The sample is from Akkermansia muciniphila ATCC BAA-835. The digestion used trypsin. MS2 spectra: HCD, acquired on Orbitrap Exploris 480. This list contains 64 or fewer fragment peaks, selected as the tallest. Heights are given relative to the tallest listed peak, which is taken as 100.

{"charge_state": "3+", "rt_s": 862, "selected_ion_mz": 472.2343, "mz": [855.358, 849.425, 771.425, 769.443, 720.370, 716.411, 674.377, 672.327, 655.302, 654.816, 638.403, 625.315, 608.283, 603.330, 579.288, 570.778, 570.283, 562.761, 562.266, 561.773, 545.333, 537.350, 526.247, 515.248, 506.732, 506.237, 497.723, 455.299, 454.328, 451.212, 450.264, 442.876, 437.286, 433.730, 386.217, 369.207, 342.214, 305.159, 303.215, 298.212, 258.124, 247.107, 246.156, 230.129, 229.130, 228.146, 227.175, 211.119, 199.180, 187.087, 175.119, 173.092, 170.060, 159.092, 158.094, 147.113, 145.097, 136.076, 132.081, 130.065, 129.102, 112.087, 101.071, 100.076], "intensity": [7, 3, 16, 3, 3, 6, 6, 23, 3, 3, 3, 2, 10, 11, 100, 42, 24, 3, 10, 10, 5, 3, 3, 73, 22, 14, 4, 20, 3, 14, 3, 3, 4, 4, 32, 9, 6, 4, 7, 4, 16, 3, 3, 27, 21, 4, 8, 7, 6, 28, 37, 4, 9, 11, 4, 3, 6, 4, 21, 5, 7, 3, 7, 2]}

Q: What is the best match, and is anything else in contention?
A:
1. AWQYEYRDRK: confident, 99%

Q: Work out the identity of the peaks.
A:
579.29  y8^2
570.78  y8-17^2
230.13  a2
570.28  y8-18^2
672.33  y9^2
258.12  b2
159.09  imm. W
369.21  y5^2
303.22  y2
101.07  imm. Q
129.10  y1-18
433.73  y6^2
136.08  imm. Y
147.11  y1
849.43  y6-17
112.09  imm. R-17

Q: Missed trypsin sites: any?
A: 2 skipped, after R7 and R9.

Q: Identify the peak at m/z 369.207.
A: The peak at m/z 369.207 belongs to y5^2, i.e. the last 5 residues (YRDRK), charge 2+.

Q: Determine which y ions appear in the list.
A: y1, y2, y5, y6, y8 and y9.